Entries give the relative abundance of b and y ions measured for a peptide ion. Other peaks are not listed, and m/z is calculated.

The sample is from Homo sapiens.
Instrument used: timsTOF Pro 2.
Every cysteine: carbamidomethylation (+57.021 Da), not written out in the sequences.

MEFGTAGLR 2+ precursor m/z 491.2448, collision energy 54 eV
175.119 ... 0.344 <y1>
288.203 ... 0.473 <y2>
345.224 ... 0.382 <y3>
416.262 ... 0.397 <y4>
517.309 ... 1.000 <y5>
574.331 ... 0.702 <y6>
721.399 ... 0.435 <y7>
850.442 ... 0.908 <y8>

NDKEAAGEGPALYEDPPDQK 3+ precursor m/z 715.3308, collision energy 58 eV
230.077 ... 0.311 <b2>
275.171 ... 0.316 <y2>
292.656 ... 0.556 <y5++>
358.172 ... 0.333 <b3>
390.198 ... 0.405 <y3>
408.180 ... 0.227 <b8++>
436.691 ... 0.342 <b9++>
485.217 ... 0.360 <b10++>
487.215 ... 0.187 <b4>
487.251 ... 0.480 <y4>
496.222 ... 0.258 <y8++>
558.252 ... 0.284 <b5>
584.304 ... 1.000 <y5>
629.289 ... 0.378 <b6>
686.310 ... 0.160 <b7>
699.331 ... 0.405 <y6>
815.353 ... 0.471 <b8>
828.373 ... 0.227 <y7>
829.371 ... 0.133 <b16++>
829.389 ... 0.089 <y16++>
872.374 ... 0.444 <b9>
969.427 ... 0.044 <b10>
991.437 ... 0.378 <y8>
999.440 ... 0.138 <b19++>
1040.464 ... 0.187 <b11>
1104.521 ... 0.240 <y9>
1153.548 ... 0.289 <b12>
1175.558 ... 0.200 <y10>
1316.612 ... 0.107 <b13>

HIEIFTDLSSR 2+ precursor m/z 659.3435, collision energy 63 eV
175.119 ... 0.066 <y1>
251.150 ... 0.292 <b2>
262.151 ... 0.140 <y2>
349.183 ... 0.211 <y3>
380.193 ... 0.197 <b3>
462.267 ... 0.734 <y4>
493.277 ... 0.066 <b4>
577.294 ... 0.159 <y5>
640.345 ... 0.149 <b5>
678.342 ... 0.201 <y6>
825.410 ... 0.275 <y7>
856.420 ... 0.092 <b7>
938.494 ... 0.336 <y8>
1056.536 ... 0.111 <b9>
1067.537 ... 1.000 <y9>
1180.621 ... 0.194 <y10>

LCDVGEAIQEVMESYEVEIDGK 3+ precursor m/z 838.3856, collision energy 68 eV
204.134 ... 0.363 <y2>
274.122 ... 0.330 <b2>
319.161 ... 1.000 <y3>
389.149 ... 0.778 <b3>
432.245 ... 0.297 <y4>
488.217 ... 0.283 <b4>
520.251 ... 0.415 <y9++>
545.239 ... 0.212 <b5>
561.288 ... 0.778 <y5>
650.292 ... 0.292 <y11++>
660.356 ... 0.288 <y6>
674.281 ... 0.552 <b6>
745.319 ... 0.854 <b7>
789.399 ... 0.538 <y7>
858.403 ... 0.340 <b8>
952.462 ... 0.727 <y8>
986.461 ... 0.113 <b9>
1039.494 ... 0.184 <y9>
1115.504 ... 0.141 <b10>
1168.537 ... 0.415 <y10>
1214.572 ... 0.198 <b11>
1299.577 ... 0.179 <y11>
1345.613 ... 0.292 <b12>
1398.646 ... 0.160 <y12>
1474.655 ... 0.260 <b13>
1527.688 ... 0.170 <y13>

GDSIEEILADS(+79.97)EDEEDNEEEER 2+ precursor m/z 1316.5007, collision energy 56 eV
173.056 ... 0.910 <b2>
175.119 ... 0.820 <y1>
260.088 ... 1.000 <b3>
304.162 ... 0.281 <y2>
373.172 ... 0.708 <b4>
433.204 ... 0.933 <y3>
502.214 ... 0.494 <b5>
562.247 ... 0.449 <y4>
631.257 ... 0.876 <b6>
691.289 ... 0.876 <y5>
744.341 ... 0.101 <b7>
805.332 ... 0.416 <y6>
857.425 ... 0.405 <b8>
920.359 ... 0.753 <y7>
1049.402 ... 0.472 <y8>
1178.444 ... 0.472 <y9>
1293.471 ... 0.270 <y10>
1422.514 ... 0.663 <y11>
1583.600 ... 0.449 <b14>
1589.512 ... 0.214 <y12>
1704.539 ... 0.259 <y13>
1775.576 ... 0.438 <y14>
1888.660 ... 0.416 <y15>

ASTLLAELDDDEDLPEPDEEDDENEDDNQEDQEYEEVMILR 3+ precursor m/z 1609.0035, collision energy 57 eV
175.119 ... 1.000 <y1>
288.203 ... 0.580 <y2>
373.208 ... 0.580 <b4>
401.287 ... 0.664 <y3>
486.292 ... 0.243 <b5>
532.328 ... 0.570 <y4>
557.329 ... 0.636 <b6>
631.396 ... 0.617 <y5>
686.372 ... 0.617 <b7>
760.439 ... 0.215 <y6>
799.456 ... 0.103 <b8>
889.481 ... 0.860 <y7>
914.483 ... 0.542 <b9>
1052.544 ... 0.495 <y8>
1144.537 ... 0.224 <b11>
1273.579 ... 0.626 <b12>
1309.646 ... 0.280 <y10>
1388.606 ... 0.206 <b13>
1424.673 ... 0.206 <y11>
1501.690 ... 0.196 <b14>
1549.612 ... 0.421 <y25++>
1553.715 ... 0.448 <y12>
1598.743 ... 0.383 <b15>
1614.134 ... 0.467 <y26++>
1662.660 ... 0.336 <y27++>
1681.774 ... 0.262 <y13>
1719.202 ... 0.430 <y28++>
1727.786 ... 0.318 <b16>
1795.817 ... 0.346 <y14>
1910.844 ... 0.336 <y15>

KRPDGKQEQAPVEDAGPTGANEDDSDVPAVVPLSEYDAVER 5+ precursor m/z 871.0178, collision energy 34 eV
175.119 ... 1.000 <y1>
285.203 ... 0.486 <b2>
403.230 ... 0.615 <y3>
441.204 ... 0.257 <y7++>
474.267 ... 0.486 <y4>
497.283 ... 0.367 <b4>
534.283 ... 0.615 <b9++>
589.294 ... 0.716 <y5>
589.788 ... 0.633 <y10++>
618.328 ... 0.202 <b11++>
682.399 ... 0.495 <b6>
752.357 ... 0.816 <y6>
853.926 ... 0.688 <b16++>
881.400 ... 0.486 <y7>
939.501 ... 0.257 <b8>
952.977 ... 0.707 <b18++>
968.432 ... 0.560 <y8>
1081.516 ... 0.330 <y9>
1138.596 ... 0.183 <b10>
1178.569 ... 0.523 <y10>
1253.576 ... 0.495 <b24++>
1277.637 ... 0.542 <y11>
1334.718 ... 0.193 <b12>
1354.605 ... 0.367 <b26++>
1376.706 ... 0.303 <y12>
1404.139 ... 0.367 <b27++>
1463.760 ... 0.193 <b13>
1544.796 ... 0.395 <y14>
1578.787 ... 0.615 <b14>
1961.968 ... 0.174 <b19>

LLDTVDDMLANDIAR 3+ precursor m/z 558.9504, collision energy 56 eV
175.119 ... 0.314 <y1>
227.175 ... 0.335 <b2>
246.156 ... 0.253 <y2>
330.177 ... 0.150 <y6++>
342.202 ... 0.402 <b3>
359.240 ... 0.866 <y3>
443.250 ... 0.253 <b4>
474.267 ... 0.577 <y4>
588.310 ... 0.598 <y5>
657.345 ... 0.314 <b6>
659.347 ... 1.000 <y6>
772.372 ... 0.217 <b7>
772.431 ... 0.320 <y7>
903.472 ... 0.407 <y8>
1018.499 ... 0.196 <y9>
1133.526 ... 0.165 <y10>
1232.594 ... 0.253 <y11>

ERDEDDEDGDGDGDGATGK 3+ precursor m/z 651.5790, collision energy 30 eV
147.113 ... 1.000 <y1>
401.178 ... 0.812 <b3>
433.241 ... 0.348 <y5>
605.289 ... 0.957 <y7>
645.247 ... 0.855 <b5>
760.274 ... 0.739 <b6>
777.337 ... 0.145 <y9>
1004.344 ... 0.551 <b8>
1061.365 ... 0.812 <b9>